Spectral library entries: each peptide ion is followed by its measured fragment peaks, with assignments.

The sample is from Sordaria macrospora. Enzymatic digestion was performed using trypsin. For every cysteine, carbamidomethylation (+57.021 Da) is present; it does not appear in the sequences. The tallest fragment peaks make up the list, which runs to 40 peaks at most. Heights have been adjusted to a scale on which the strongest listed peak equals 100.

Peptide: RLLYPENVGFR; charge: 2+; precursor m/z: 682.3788
112.085 [9.4] 120.081 [11.4](F immonium) 129.102 [9.9] 157.108 [15.7](y1-H2O) 158.092 [10.0](y1-NH3)
175.119 [26.9](y1) 196.698 [5.5] 211.145 [4.0] 225.172 [12.1] 253.167 [6.8](b2-NH3)
301.828 [11.8] 305.161 [6.9](y2-NH3) 341.146 [3.3](int(PEN)) 362.183 [10.7](y3-NH3) 366.252 [2.9](b3-NH3)
383.279 [3.3](b3) 518.347 [4.6](a4) 529.313 [4.5](b4-NH3) 546.340 [22.7](b4) 592.321 [18.8](y5)
652.860 [3.3] 661.374 [2.7] 673.377 [9.8](precursor-H2O++) 673.866 [100.0](precursor-NH3++) 744.431 [4.3]
755.402 [2.7](b6-NH3) 772.433 [18.5](b6) 818.414 [34.2](y7) 886.479 [17.3](b7) 957.550 [13.9](a8)
981.473 [14.3](y8) 985.557 [14.1](b8) 1038.372 [3.6] 1042.570 [17.1](b9) 1092.517 [2.9]
1094.561 [26.9](y9) 1161.641 [17.4](a10) 1189.637 [15.6](b10) 1207.646 [35.5](y10) 1304.703 [16.4]
How sure: secure, 99%

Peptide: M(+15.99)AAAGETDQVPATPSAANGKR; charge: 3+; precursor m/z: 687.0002
155.082 [1.6](b2-CH4SO) 169.097 [11.0](int(PA)) 175.119 [2.1](y1) 191.084 [6.0](a2) 198.300 [1.5]
217.081 [3.0](int(TD)) 219.080 [13.3](b2) 226.118 [4.1](b3-CH4SO) 244.092 [3.4](int(DQ)) 270.145 [10.3](int(PAT))
290.117 [8.5](b3) 345.140 [2.5](int(TDQ)) 361.151 [3.2](b4) 456.171 [1.6] 526.783 [1.5](y11-NH3++)
535.791 [2.9] 545.314 [2.9](y5) 547.218 [6.7](b6) 616.352 [1.7](y6) 630.261 [2.4](b7-H2O)
648.263 [1.6](b7) 701.301 [1.7] 703.378 [4.9](y7) 706.341 [1.7] 763.290 [1.8](b8)
800.437 [58.3](y8) 827.349 [1.9](b9-CH4SO) 850.414 [2.1] 873.337 [3.1](b9-H2O) 883.473 [3.2](y9-H2O)
885.943 [2.0] 891.351 [13.9](b9) 901.478 [15.6](y9) 927.419 [1.8] 972.500 [4.9]
973.531 [1.9] 990.410 [8.0](b10) 1051.560 [7.1](y11-H2O) 1052.550 [5.9](y11-NH3) 1069.571 [100.0](y11)
How sure: secure, 99%

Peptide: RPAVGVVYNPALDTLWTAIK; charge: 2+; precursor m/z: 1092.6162
159.092 [30.5](W immonium) 260.197 [28.2](y2) 331.236 [29.9](y3) 341.162 [14.9] 382.211 [12.4]
432.281 [55.8](y4) 580.362 [13.9](b6) 618.359 [40.6](y5) 679.431 [16.8](b7) 718.388 [17.0](b14-H2O++)
718.891 [50.0](b14-NH3++) 727.892 [24.5] 775.428 [33.6](b15-NH3++) 784.430 [12.8] 832.486 [35.7](y7)
877.479 [28.8] 918.994 [20.8](b17-NH3++) 954.508 [34.0](b18-NH3++) 956.539 [47.8](b9) 957.522 [41.7](y18-NH3++)
1029.523 [17.5] 1061.031 [22.0] 1084.109 [59.8](precursor-NH3++) 1124.628 [31.8](b11) 1125.614 [20.4]
1143.575 [19.1] 1228.682 [13.7](y11) 1237.701 [47.5](b12) 1352.739 [85.3](b13) 1453.775 [79.7](b14)
1538.818 [12.3] 1539.856 [22.0] 1566.855 [33.0](b15) 1567.875 [100.0] 1586.795 [53.1]
1685.830 [12.8] 1686.849 [36.1] 1753.955 [44.9] 1853.986 [14.1](b17) 1925.026 [32.1](b18)
How sure: secure, 99%

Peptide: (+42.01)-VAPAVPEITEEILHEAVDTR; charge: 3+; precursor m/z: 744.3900
169.097 [100.0](int(AP)) 196.333 [5.0] 199.108 [10.0](int(PE-CO)) 213.123 [4.1](b2) 227.102 [25.5](int(PE))
240.134 [18.5](int(APA)) 240.171 [8.2] 268.165 [32.1](int(PAV)) 276.166 [100.0](y2) 310.174 [11.5](b3)
311.209 [11.1] 339.202 [10.9](int(APAV)) 340.188 [11.4](int(PEI)) 381.214 [16.9](b4) 391.195 [5.9](y3)
441.239 [3.5] 473.221 [3.6](int(EITE)) 561.301 [10.8](y5) 570.279 [3.7](int(PEITE)) 690.342 [16.5](y6)
699.315 [14.1](int(PEITEE)) 812.400 [5.2] 827.397 [28.5](y7) 828.411 [14.0] 876.434 [13.4](y15++)
876.947 [32.8] 926.484 [5.1] 940.484 [27.1](y8) 996.532 [3.6] 1053.556 [7.6](y9)
1182.596 [12.0](y10) 1192.593 [3.8] 1263.635 [3.7] 1311.648 [9.0](y11) 1362.693 [3.5]
1412.684 [10.2](y12) 1413.700 [18.8] 1476.715 [12.4] 1477.732 [31.8] 1752.875 [5.9]
How sure: secure, 99%

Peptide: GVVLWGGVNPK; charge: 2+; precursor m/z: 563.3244
86.097 [14.5](L/I immonium) 120.081 [3.6] 129.102 [24.7](a2) 136.076 [3.1] 141.102 [5.4]
147.113 [4.8](y1) 157.097 [32.0](b2) 159.091 [9.5](W immonium) 185.165 [16.2](int(VL-CO)) 211.144 [22.3]
213.159 [6.0](int(VL)) 214.118 [2.3](int(VN)) 244.165 [31.2](y2) 256.165 [80.6](b3) 272.176 [4.9](int(LW-CO))
300.168 [9.7](int(LW)) 301.128 [2.3](int(WGG)) 313.186 [3.4] 328.161 [3.7](int(GGVN)) 341.182 [11.0](y3-NH3)
341.253 [4.6](a4) 343.174 [3.3] 358.207 [19.3](y3) 369.248 [6.6](b4) 370.688 [5.7](y7-NH3++)
397.222 [5.5] 451.302 [7.3] 456.259 [4.8](int(VLWG)) 510.305 [2.9] 513.280 [2.1]
514.306 [9.7] 527.329 [2.4](a5) 555.323 [2.8](b5) 571.319 [76.7](y6) 627.317 [2.6]
740.371 [2.5](y7-NH3) 757.398 [100.0](y7) 758.391 [4.5] 870.482 [40.6](y8) 969.546 [9.5](y9)
How sure: secure, 99%